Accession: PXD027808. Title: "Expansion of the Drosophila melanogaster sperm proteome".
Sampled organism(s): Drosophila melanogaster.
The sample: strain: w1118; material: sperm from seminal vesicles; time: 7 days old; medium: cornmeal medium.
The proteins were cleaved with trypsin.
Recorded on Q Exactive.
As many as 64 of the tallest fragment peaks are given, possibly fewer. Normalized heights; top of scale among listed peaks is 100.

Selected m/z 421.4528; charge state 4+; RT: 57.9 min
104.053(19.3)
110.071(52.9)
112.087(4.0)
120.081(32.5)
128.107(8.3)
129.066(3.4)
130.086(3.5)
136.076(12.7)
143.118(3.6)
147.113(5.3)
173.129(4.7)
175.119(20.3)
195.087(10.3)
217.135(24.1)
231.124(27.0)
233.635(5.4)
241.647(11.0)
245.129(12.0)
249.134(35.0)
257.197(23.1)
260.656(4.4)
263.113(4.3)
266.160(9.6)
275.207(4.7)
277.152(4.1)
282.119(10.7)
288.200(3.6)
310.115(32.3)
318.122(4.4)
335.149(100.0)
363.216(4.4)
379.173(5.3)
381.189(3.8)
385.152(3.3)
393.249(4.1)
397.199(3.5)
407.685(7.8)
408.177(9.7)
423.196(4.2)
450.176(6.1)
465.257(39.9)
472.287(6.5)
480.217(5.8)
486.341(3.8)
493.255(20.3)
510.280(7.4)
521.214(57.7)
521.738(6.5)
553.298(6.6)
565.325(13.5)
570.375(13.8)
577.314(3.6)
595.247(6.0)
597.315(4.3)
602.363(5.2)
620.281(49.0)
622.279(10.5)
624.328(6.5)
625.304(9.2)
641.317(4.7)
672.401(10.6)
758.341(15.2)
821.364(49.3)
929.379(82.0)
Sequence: KHPFMIN[+0.9840]GHVADC[+57.0215]R, almost certain, 98%
Mods: deamidation on N7 and carbamidomethylation on C13 | Molecular formula: C72H111N23O20S2 | Precursor mass error: +0.2 ppm | Share of listed intensity explained: 62% | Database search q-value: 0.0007 | Protein match: MIP05510p (CG12973, Q9VP43) | Protein positions: 611-624
Peak identities: y1 at 175.119, y2 at 335.149, y3 at 450.176, y4 at 521.214, y5 at 620.281, y6^2 at 379.173, y7^2 at 407.685, y8 at 929.379, y9^2 at 521.738, b2 at 266.160, b3 at 363.216, b4 at 510.280, b5 at 641.317, y2-NH3 at 318.122, b2-NH3 at 249.134, b4-NH3 at 493.255, int(GH) at 195.087, int(PF-CO) at 217.135, int(PF) at 245.129, int(N[+0.9840]GH) at 310.115, int(IN[+0.9840]GH) at 423.196, imm(M) at 104.053, imm(H) at 110.071, imm(R-NH3) at 112.087, imm(F) at 120.081